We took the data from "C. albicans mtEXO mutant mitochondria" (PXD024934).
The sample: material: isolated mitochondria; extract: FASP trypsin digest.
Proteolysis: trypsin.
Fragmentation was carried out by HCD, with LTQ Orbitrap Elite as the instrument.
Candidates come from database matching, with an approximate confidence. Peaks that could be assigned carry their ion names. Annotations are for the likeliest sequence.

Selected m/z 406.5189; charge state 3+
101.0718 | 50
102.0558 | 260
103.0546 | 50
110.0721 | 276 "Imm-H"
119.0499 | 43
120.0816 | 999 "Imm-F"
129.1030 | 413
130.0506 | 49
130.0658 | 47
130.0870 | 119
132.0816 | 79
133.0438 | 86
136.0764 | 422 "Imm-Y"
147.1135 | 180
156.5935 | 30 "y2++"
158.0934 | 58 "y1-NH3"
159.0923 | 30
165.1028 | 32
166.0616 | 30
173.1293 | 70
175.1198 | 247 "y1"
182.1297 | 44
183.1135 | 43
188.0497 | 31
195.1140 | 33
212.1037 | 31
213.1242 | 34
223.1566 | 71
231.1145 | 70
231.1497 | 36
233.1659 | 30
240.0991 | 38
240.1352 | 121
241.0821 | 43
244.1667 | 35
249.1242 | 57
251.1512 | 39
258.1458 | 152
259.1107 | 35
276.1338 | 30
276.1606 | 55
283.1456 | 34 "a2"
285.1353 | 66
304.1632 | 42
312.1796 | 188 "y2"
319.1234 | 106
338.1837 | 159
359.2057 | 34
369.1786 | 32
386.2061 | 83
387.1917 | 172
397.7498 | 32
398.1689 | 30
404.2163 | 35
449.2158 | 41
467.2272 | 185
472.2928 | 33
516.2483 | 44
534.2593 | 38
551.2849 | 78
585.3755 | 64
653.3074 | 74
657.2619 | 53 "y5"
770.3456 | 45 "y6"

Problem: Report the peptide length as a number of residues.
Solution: Number of residues: 9.

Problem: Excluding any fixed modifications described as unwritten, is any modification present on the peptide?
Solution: No, nothing to report.

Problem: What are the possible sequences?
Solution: YFHIDDDHR
How sure: probable

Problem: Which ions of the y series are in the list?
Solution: y1, y2, y5 and y6.

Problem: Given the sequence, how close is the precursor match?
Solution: A theoretical m/z of 406.5160 puts the error at +7.2 ppm.

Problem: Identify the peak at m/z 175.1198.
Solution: Ion y1 is the peak at m/z 175.1198: the last residue (R), charge 1+.